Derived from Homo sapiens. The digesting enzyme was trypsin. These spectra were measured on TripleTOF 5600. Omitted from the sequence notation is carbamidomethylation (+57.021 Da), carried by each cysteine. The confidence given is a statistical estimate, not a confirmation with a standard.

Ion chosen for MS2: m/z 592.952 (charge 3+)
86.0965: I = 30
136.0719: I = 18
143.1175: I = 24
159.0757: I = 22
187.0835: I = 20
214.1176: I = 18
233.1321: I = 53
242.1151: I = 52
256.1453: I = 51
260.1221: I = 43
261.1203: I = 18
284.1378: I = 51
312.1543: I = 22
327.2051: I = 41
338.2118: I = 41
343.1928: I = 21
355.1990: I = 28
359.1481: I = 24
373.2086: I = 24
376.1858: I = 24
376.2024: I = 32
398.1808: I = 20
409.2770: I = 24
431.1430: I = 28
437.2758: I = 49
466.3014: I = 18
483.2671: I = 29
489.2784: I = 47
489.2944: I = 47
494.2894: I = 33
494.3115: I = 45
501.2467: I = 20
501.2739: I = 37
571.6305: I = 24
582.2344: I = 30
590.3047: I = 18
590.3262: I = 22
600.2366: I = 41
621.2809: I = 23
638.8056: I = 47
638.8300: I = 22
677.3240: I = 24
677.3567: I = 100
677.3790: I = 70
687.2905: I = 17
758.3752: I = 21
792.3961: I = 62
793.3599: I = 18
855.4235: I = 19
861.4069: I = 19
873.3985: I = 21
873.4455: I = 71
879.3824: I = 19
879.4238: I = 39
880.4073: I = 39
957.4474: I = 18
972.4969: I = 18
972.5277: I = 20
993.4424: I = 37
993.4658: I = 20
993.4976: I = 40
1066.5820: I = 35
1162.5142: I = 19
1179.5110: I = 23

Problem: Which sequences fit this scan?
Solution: TGTLQPWNSDSTLNSR, high, 99%

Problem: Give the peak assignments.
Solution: [(86.10, "imm(L/I)"), (159.08, "b2+"), (242.12, "b3-H2O+"), (260.12, "b3+"), (355.20, "b4-H2O+"), (373.21, "b4+"), (398.18, "int(PWN)"), (489.28, "y4+"), (501.27, "b5+"), (590.33, "y5+"), (638.81, "y11++"), (677.36, "y6+"), (792.40, "y7+"), (861.41, "y8-H2O+"), (879.42, "y8+"), (993.47, "y9+"), (1162.51, "y10-NH3+")]

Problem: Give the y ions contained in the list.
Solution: y4, y5, y6, y7, y8, y9 and y11.